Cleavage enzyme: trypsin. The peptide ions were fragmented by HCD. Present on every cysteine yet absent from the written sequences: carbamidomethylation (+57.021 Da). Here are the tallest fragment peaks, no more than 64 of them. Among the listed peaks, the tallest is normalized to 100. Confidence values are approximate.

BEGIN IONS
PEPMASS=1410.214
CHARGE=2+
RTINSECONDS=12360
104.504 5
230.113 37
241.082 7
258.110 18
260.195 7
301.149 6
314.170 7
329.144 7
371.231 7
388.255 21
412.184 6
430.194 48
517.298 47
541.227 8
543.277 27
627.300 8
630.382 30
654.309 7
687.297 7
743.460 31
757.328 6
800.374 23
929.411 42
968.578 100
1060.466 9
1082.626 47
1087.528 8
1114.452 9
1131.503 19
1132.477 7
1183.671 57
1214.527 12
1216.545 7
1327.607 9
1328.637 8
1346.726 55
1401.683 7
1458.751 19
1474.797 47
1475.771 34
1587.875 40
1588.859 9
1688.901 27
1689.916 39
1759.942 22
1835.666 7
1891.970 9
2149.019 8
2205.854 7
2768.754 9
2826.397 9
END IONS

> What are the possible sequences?
1. TQAEIEQEMATLQYTNPQLLEQLK: confident, 99%

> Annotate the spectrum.
mz,ion
230.11,b2
258.11,internal EQ
260.20,y2
301.15,b3
314.17,internal AEI
329.14,internal QAE
371.23,y3-NH3
388.26,y3
412.18,b4-H2O
430.19,b4
517.30,y4
543.28,b5
630.38,y5
654.31,b6-H2O
743.46,y6
800.37,b7
929.41,b8
968.58,y8
1060.47,b9
1082.63,y9
1114.45,b10-NH3
1131.50,b10
1183.67,y10
1214.53,b11-H2O
1327.61,b12-H2O
1346.73,y11
1401.68,precursor-NH3++
1474.80,y12
1587.88,y13
1688.90,y14
1689.92,y14 13C
1759.94,y15

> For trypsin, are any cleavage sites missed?
None were missed.

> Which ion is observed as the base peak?
m/z 968.578 corresponds to y8, i.e. the last 8 residues (PQLLEQLK), charge 1+.